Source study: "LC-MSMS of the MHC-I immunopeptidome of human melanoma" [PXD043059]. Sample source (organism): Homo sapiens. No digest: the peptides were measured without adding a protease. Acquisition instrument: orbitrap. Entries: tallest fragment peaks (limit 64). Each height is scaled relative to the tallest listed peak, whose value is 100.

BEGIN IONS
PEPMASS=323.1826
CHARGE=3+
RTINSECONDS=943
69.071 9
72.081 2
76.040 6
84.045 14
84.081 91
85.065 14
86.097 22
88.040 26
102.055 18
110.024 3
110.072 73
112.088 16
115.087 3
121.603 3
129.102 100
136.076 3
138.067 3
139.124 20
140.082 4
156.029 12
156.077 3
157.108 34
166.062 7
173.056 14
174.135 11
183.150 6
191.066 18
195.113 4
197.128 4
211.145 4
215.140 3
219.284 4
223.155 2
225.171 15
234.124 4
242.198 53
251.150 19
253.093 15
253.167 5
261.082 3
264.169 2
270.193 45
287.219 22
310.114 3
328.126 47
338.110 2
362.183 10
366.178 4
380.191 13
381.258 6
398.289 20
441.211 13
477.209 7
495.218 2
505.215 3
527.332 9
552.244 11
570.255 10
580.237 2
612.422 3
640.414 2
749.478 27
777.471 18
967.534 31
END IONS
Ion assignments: 76.04 is y1 +G | 191.07 is y2 +D | 328.13 is y3 +H | 441.21 is y4 +I | 570.26 is y5 +E | 270.19 is b2 +RI | 398.29 is b3 +K | 527.33 is b4 +E | 264.17 is b4++ | 640.41 is b5 +I | 777.47 is b6 +H | 173.06 is y2-H2O | 310.11 is y3-H2O | 552.24 is y5-H2O | 253.17 is b2-NH3 | 381.26 is b3-NH3 | 242.20 is a2 | 612.42 is a5 | 749.48 is a6 | 967.53 is p | 362.18 is int EIH-H2O | 366.18 is int IHD | 380.19 is int EIH | 495.22 is int EIHD | 84.05 is immonium E-H2O | 84.08 is immonium K-NH3 | 86.10 is immonium L/I | 88.04 is immonium D | 102.06 is immonium E | 110.07 is immonium H | 112.09 is immonium R-NH3
Matches:
#1 RIKEIHDG (very strong, 99%)
Molecular formula: C41H70N14O13; Calculated mass: 966.5247 Da; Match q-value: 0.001; Precursor neutral mass: 966.526 Da; Order not fixed by the main ion series: R1-I2